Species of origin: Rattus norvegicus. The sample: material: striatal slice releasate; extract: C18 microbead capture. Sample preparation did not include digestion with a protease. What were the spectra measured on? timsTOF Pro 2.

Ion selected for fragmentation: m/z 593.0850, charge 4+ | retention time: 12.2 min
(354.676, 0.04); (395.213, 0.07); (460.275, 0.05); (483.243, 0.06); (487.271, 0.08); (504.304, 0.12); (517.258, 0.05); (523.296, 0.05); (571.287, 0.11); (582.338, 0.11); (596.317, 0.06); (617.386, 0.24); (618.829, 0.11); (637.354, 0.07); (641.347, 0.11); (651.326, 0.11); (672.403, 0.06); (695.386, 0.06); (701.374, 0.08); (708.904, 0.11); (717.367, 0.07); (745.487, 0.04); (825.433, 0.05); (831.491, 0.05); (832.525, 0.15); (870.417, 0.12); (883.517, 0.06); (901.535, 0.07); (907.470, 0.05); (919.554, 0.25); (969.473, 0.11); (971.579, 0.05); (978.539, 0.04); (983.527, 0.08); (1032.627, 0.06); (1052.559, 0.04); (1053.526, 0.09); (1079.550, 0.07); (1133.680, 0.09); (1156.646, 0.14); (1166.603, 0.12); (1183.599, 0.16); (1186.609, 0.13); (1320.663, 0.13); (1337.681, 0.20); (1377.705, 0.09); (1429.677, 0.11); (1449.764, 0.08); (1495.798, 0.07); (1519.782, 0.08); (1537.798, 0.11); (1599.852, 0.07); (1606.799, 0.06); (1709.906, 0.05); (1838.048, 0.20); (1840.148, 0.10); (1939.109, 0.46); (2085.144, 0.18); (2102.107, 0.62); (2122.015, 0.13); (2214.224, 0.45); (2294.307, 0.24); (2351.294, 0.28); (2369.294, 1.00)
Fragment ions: y4 504.304, y5 +I 617.386, y6 +K 745.487, y7 +S 832.525, y8 +S 919.554, y8^2 460.275, y9 +I 1032.627, y10 +T 1133.680, y13^2 +PSV 708.904, y16 +HRQ 1838.048, y17 +T 1939.109, y18 +Y 2102.107, y18^3 701.374, y20^2 +PL 1156.646, b7 825.433, b11^2 618.829, b12 +T 1337.681, b14 +IS 1537.798, y4-NH3 487.271, y8-H2O 901.535, y18-NH3 2085.144, y20-H2O 2294.307, b6-H2O 651.326, b9-NH3^2 517.258, b12-NH3 1320.663, b13-NH3^2 717.367, b14-H2O 1519.782, b15-H2O 1606.799, b19-H2O^2 1052.559, precursor 2369.294, int THR 395.213
Best candidate: GPLYTHRQPSVTISSKIQKTK (confidence 0.99)
Formula: C105H177N31O31
Calculated mass: 2368.3227 Da
Error: -5.0 ppm
Matched intensity: 62%
Bonds covered: 13 of 20
From protein: Neurofilament medium polypeptide (Nefm, P12839)
Protein positions: 420-440
Measured neutral mass: 2368.311 Da
Order taken from the database: P2-L3, H6-R7, P9-V11, Q18-K21